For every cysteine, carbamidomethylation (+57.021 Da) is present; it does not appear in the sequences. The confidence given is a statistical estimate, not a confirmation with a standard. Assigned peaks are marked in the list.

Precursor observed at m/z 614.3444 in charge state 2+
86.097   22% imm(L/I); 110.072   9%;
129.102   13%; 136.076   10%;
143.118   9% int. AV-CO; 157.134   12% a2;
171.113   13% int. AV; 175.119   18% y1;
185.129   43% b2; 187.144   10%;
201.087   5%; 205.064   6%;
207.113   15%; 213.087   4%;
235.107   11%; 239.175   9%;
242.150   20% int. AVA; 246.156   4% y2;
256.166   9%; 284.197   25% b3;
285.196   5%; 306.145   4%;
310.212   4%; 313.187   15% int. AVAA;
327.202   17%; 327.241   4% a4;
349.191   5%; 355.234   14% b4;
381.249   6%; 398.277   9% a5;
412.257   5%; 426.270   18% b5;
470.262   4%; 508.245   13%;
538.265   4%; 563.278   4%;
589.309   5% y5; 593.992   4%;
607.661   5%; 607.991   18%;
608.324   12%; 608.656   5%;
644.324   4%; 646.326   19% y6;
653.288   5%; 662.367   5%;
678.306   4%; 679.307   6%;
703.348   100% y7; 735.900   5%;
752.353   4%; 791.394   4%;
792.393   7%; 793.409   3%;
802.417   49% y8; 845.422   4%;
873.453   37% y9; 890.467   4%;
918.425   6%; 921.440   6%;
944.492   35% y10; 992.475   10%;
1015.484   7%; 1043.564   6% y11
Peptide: LAVAAVGGSQQAR
Match probability: 99%
Next best: nothing close
Modifications: none | Theoretical neutral mass: 1226.6731 Da | Error: +0.9 ppm | Explained intensity: 62% | Backbone bonds with an ion: 9 of 12 | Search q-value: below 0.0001 | From protein: Methylcrotonyl-CoA carboxylase beta chain, mitochondrial (3-Methylcrotonyl-CoA carboxylase 2) (MCCase beta subunit) (3-methylcrotonyl-CoA:carbon dioxide ligase beta subunit) (accD, Q0RN97) | Position in protein: 39-51 | Organism: Frankia alni | Order taken from the database: L1-A2, S9-Q11

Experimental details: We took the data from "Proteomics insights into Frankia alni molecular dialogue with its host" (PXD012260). Sample: Frankia alni ACN14a. Sample details: strain: ACN14a. Enzyme: trypsin. The measurements were made on Q Exactive.